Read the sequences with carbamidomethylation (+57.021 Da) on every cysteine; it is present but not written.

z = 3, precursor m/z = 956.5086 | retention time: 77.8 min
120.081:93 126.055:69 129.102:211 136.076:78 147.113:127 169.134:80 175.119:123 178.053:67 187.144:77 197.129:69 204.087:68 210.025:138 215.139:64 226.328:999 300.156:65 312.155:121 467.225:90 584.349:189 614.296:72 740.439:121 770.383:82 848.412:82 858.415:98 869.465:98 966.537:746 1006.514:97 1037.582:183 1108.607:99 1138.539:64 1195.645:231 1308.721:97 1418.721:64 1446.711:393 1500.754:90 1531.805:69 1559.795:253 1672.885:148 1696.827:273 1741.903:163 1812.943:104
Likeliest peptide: DLTHFGVVHGPSAQLLSAAPEGVPLAQR (confidence 0.99)
Molecular formula: C128H203N37O38
Precursor mass error: -1.7 ppm
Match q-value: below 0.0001
From protein: WD repeat domain 54 (Wdr54, D3ZX63)
Observed mass: 2866.504 Da
Order taken from the database: D1-H4, G6-V7, G10-Q14, P20-E21, G22-V23, P24-Q27
Fragment assignments:
* 175.12 = y1
* 584.35 = y5
* 740.44 = y7
* 966.54 = y9
* 1037.58 = y10
* 1108.61 = y11
* 1195.65 = y12
* 1308.72 = y13
* 467.23 = b4
* 614.30 = b5
* 770.38 = b7
* 869.47 = b8
* 1006.51 = b9
* 1446.71 = b14
* 1559.80 = b15
* 1672.89 = b16
* 312.16 = b3-18
* 1741.90 = b17-18
* 1812.94 = b18-18
* 1418.72 = a14
* 1531.81 = a15
* 169.13 = internal VP-28
* 187.14 = internal LT-28
* 197.13 = internal VP
* 215.14 = internal LT
* 120.08 = immonium F

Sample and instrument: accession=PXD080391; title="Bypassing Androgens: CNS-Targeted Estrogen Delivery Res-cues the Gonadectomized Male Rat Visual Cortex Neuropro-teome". Taxonomy: Rattus norvegicus. The digestion used trypsin. Which instrument? Orbitrap Exploris 480.